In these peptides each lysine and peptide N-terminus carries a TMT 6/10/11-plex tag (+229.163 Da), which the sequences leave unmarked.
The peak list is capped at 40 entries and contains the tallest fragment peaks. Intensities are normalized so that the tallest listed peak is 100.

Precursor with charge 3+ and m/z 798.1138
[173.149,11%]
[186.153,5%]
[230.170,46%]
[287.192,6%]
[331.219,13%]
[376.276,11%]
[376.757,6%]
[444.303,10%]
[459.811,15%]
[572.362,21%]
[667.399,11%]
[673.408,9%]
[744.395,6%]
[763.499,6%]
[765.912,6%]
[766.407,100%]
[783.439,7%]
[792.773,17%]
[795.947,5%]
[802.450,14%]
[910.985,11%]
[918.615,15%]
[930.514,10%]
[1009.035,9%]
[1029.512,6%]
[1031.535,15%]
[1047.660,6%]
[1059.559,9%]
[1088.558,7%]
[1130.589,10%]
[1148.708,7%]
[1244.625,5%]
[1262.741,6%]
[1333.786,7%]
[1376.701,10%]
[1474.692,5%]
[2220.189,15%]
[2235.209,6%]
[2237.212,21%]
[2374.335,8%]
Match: TLQTEQEANTEGQKK (0.99)
PTMs: only the fixed ones
Monoisotopic mass: 2391.3214 Da
Precursor error: -0.8 ppm
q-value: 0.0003
From protein: A-kinase anchoring protein 9 (AKAP9, A0A8C0T9C7)
Organism: Canis lupus
Order taken from the database: G12-K14
Labelled peaks: 376.276: y1 | 918.615: y4 | 459.811: y4^2 | 1047.660: y5 | 1148.708: y6 | 1262.741: y7 | 1333.786: y8 | 667.399: y8^2 | 795.947: y10^2 | 910.985: y12^2 | 331.219: b1 | 444.303: b2 | 572.362: b3 | 673.408: b4 | 802.450: b5 | 930.514: b6 | 1059.559: b7 | 1130.589: b8 | 1244.625: b9 | 1009.035: b14^2 | 230.170: cleaved tag

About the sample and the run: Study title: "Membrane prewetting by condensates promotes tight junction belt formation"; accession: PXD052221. The material is from Canis lupus familiaris. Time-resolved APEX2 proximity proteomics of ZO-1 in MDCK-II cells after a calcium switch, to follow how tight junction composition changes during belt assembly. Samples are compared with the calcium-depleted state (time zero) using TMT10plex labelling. Experimental condition: strain: MDCK-II. Proteolysis: trypsin. The spectra were recorded on Orbitrap Fusion Lumos.